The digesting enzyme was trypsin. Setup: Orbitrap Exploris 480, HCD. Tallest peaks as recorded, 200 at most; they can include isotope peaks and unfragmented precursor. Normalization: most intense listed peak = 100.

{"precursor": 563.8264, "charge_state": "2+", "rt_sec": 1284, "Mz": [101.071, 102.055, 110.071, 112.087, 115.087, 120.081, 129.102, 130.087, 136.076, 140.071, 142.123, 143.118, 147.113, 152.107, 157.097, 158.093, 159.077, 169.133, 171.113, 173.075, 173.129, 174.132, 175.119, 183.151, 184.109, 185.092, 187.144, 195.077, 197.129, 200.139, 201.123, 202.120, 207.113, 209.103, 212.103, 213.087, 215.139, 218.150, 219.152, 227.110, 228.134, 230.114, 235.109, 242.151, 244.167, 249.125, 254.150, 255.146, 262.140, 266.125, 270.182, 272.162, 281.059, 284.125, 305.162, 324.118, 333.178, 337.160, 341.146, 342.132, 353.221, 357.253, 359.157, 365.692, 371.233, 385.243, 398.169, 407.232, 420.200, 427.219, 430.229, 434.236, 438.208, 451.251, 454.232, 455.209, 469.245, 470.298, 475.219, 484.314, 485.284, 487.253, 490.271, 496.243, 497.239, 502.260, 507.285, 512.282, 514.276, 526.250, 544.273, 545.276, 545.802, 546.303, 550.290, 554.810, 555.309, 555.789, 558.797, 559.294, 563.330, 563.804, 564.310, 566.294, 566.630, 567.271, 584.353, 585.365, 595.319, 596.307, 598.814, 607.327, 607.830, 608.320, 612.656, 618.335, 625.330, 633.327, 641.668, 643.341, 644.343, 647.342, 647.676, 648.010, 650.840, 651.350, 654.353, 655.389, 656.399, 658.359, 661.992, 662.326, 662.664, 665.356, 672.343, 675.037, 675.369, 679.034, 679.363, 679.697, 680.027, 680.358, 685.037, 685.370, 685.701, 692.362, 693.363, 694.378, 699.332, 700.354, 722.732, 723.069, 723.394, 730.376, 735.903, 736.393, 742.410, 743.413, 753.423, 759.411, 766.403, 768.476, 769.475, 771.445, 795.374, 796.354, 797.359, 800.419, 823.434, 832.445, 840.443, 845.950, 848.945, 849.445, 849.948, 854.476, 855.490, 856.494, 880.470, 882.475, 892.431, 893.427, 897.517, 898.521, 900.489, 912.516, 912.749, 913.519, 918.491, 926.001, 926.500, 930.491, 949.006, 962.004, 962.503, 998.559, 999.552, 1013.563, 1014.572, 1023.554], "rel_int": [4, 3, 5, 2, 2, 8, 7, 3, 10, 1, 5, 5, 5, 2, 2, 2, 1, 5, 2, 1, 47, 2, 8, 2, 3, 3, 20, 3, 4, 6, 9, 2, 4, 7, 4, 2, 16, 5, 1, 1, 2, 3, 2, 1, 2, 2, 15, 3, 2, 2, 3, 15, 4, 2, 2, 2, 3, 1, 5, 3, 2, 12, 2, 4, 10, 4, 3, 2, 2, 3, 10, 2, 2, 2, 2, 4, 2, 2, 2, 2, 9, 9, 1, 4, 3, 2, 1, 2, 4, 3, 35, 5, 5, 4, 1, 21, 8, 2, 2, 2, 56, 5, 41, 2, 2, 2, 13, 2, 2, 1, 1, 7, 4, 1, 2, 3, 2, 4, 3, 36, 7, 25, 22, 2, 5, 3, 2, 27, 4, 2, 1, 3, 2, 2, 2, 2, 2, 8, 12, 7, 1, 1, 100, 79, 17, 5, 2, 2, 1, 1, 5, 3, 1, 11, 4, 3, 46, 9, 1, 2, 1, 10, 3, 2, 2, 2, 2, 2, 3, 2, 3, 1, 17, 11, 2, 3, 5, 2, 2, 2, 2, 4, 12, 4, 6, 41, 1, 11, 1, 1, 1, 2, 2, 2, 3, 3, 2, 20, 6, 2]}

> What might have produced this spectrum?
1) ITGIVVGGPADK | almost certain

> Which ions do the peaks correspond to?
y1-H2O = 129.102; y1-NH3 = 130.087; y1 = 147.113; a2 = 187.144; b2-H2O = 197.129; internal-GGP = 212.103; b2 = 215.139; a3 = 244.167; b3-H2O = 254.150; y2 = 262.140; internal-GIV = 270.182; b3 = 272.162; internal-PAD = 284.125; y3 = 333.178; internal-GPAD = 341.146; a4 = 357.253; b4 = 385.243; y4 = 430.229; y5-H2O = 469.245; b5 = 484.314; y5 = 487.253; y11++ = 507.285; y6 = 544.273; y6 13C = 545.276; y7-H2O = 625.330; y7 = 643.341; y7 13C = 644.343; y8 = 742.410; y8 13C = 743.413; y9 = 855.490; y9 13C = 856.494; y10 = 912.516; y10 13C = 913.519; y11 = 1013.563; y11 13C = 1014.572
Probably co-isolated: QTEIAVNVPR (2+), giving y1 = 175.119; b2 = 230.114; b3 = 359.157; y4 = 485.284; y5 = 584.353; y6 = 655.389; y7 = 768.476; y8 = 897.517; y9 = 998.559